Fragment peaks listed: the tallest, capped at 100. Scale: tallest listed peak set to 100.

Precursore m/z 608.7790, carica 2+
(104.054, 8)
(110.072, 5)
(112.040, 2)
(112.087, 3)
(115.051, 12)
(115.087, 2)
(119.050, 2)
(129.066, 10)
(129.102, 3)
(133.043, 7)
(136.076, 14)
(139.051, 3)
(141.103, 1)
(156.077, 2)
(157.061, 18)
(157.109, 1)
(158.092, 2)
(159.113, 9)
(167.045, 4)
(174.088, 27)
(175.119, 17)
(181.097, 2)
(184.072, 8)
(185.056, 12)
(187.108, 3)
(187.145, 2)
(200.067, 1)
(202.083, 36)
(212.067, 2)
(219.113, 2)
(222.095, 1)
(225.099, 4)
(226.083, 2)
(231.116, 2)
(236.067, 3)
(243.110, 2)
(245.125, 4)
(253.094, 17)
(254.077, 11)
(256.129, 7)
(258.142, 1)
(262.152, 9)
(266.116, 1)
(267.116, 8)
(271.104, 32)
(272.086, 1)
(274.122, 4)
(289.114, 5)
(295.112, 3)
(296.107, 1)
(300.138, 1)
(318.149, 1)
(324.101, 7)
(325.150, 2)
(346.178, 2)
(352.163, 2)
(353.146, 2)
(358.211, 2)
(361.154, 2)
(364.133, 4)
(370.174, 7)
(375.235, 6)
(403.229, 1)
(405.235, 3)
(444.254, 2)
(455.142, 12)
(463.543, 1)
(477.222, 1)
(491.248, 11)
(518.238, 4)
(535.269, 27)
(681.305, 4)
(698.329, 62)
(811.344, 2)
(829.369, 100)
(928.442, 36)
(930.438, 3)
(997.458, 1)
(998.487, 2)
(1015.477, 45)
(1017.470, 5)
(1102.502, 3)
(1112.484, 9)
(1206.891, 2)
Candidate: NSSVMYC(cam)ISR, probability 0.99
PTMs: carbamidomethylation on C7; Calculated monoisotopic mass: 1215.5376 Da; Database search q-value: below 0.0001; Protein match: Lipoprotein (HMPREF9195_00111, A0AA87NTA4); Stretches of unproven order: none
Fragment annotation: 829.369 (y(6)) | 698.329 (y(5)) | 1015.477 (y(8)) | 928.442 (y(7)) | 202.083 (b(2)) | 271.104 (b(3)-H2O) | 174.088 (a(2)) | 535.269 (y(4)) | 175.119 (y(1)) | 136.076 (imm(Y)) | 185.056 (b(2)-NH3) | 455.142 (internal MYC(cam)) | 262.152 (y(2)) | 159.113 (internal SV-CO) | 184.072 (b(2)-H2O) | 267.116 (internal MY-CO) | 104.054 (imm(M)) | 324.101 (internal YC(cam)) | 370.174 (b(4)-H2O) | 133.043 (imm(C(cam))) | 375.235 (y(3)) | 289.114 (b(3)) | 518.238 (y(4)-NH3) | 681.305 (y(5)-NH3) | 245.125 (y(2)-NH3) | 274.122 (internal C(cam)I) | 295.112 (internal MY) | 187.108 (internal SV) | 1102.502 (y(9)) | 112.087 (imm(R-NH3)) | 361.154 (internal C(cam)IS) | 358.211 (y(3)-NH3) | 158.092 (y(1)-NH3) | 231.116 (internal VM) | 272.086 (b(3)-NH3) | 157.109 (y(1)-H2O) | 997.458 (y(8)-H2O) | 300.138 (internal SVM-H2O) | 318.149 (internal SVM) | 296.107 (internal YC(cam)-CO)

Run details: The sample: material: cell pellet. The digesting enzyme was trypsin. Acquired on Q Exactive.